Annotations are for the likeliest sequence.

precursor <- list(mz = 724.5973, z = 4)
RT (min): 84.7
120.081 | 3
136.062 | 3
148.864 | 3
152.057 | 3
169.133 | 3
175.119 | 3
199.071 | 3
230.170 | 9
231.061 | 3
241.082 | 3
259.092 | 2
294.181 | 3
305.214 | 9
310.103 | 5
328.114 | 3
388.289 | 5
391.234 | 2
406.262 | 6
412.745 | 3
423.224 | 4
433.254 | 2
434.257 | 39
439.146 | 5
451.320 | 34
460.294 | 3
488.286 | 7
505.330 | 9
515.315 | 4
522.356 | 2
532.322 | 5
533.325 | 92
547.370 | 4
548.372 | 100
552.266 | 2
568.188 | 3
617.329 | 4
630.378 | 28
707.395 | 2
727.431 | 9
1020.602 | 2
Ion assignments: DD internal 231.061, EE-18 internal 241.082, EE internal 259.092, VPP internal 294.181, whole tag 305.214, VPPP internal 391.234, a1 406.262, PPVE internal 423.224, b1 434.257, y1 451.320, PPPPV internal 488.286, a2 505.330, b2-18 515.315, b2 533.325, y2 548.372, PPVEE internal 552.266, PPPPVE internal 617.329, b3 630.378, b4 727.431, b7 1020.602
Peptide candidates: {"(+304.21)-EVPPPPVEES(+79.97)EEEDDDGLPK(+304.21)": "fairly confident, 90%"}
Mods: a TMTpro tag on the N-terminus, phosphorylation on S10 and a TMTpro tag on K20 | Chemical formula: C110[13C]14H194N23[15N]4O49P | Calculated mass: 2894.3607 Da | Bonds covered: 7 of 19 | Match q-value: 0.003 | Source protein: Anthrax toxin receptor 1 (Antxr1, Q9CZ52) | Protein positions: 351-370 | Neutral mass: 2894.360 Da

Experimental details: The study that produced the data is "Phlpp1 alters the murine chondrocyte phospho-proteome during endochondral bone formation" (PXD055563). The biological material was derived from Mus musculus. Experimental condition: material: chondrocytes; extract: phosphopeptide enriched (Fe-NTA); fraction: 06. Protein cleavage by trypsin. The instrument used was Orbitrap Fusion Lumos.